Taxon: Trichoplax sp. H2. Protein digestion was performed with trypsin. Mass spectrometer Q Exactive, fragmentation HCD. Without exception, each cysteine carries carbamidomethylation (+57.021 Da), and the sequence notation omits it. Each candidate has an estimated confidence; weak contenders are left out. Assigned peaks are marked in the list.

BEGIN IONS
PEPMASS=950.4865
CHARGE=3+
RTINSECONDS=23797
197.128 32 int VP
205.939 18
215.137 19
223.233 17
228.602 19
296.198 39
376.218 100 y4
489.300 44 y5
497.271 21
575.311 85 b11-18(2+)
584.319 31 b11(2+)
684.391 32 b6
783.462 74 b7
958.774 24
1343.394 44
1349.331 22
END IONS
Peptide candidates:
* ALLEKEVPADTVFSQDEM[Oxidation]IDIIGATK: 60%
* something unlisted: 40%
Observed mass: 2848.438 Da